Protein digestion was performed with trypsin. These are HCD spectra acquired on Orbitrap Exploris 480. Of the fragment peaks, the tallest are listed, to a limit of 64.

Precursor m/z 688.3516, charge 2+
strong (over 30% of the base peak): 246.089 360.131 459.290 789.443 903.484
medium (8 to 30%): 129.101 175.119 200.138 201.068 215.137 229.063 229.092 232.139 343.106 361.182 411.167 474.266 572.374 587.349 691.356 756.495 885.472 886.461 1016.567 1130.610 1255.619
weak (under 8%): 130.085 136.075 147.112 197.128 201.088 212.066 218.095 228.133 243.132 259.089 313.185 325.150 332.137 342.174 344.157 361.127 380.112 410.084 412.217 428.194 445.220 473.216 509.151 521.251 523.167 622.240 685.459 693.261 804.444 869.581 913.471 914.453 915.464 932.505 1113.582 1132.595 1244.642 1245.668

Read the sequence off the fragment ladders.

Precursor record: m/z 688.3516 | charge 2+ | neutral mass 1374.689 Da.

y ions read from the C-terminal end; the starting point is water plus a proton (19.018):
y1 175.119: +156.101 = R
y2 232.139: +57.020 = G
y3 361.182: +129.043 = E
y4 474.266: +113.084 = L/I
y5 587.349: +113.083 = L/I
y7 789.443: +202.094 = maybe A + M, or C + V, or T + T; order not shown
y8 903.484: +114.041 = N
y9 1016.567: +113.083 = L/I
y10 1130.610: +114.043 = N
y11 1244.642: +114.032 = N
From the final y ion to the full peptide (MH+): 131.05 = M

b ladder, read from the N-terminal end, beginning with a proton (1.007):
b2 246.089: +245.082 = maybe M + N; order not shown
b3 360.131: +114.042 = N
b4 473.216: +113.085 = L/I

Putting the steps together: MNNLN[gap 202.094]LLEGR. This is not a full sequence. L is written for L/I.

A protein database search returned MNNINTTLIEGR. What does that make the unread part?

- TT: calculated 202.095, observed 202.094
Peptide mass: 1374.693 Da (calculated).

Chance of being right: 0.99
Marked peaks:
- 175.119: y1
- 197.128: int TL-18
- 200.138: int NI-28
- 215.137: int TL
- 218.095: a2
- 228.133: int NI
- 229.063: b2-17
- 229.092: int NN
- 232.139: y2
- 246.089: b2
- 332.137: a3
- 342.174: int NNI
- 343.106: b3-17
- 344.157: y3-17
- 360.131: b3
- 361.182: y3
- 445.220: a4
- 473.216: b4
- 474.266: y4
- 587.349: y5
- 789.443: y7
- 885.472: y8-18
- 886.461: y8-17
- 903.484: y8
- 1016.567: y9
- 1113.582: y10-17
- 1130.610: y10
- 1244.642: y11
Apparently also in the isolation window: ELAEQLGLSTGEK, 2+, precursor 687.86. Ions: y1 147.112, b2 243.132, y5 521.251, y7 691.356, y8 804.444, y9 932.505, y12 1245.668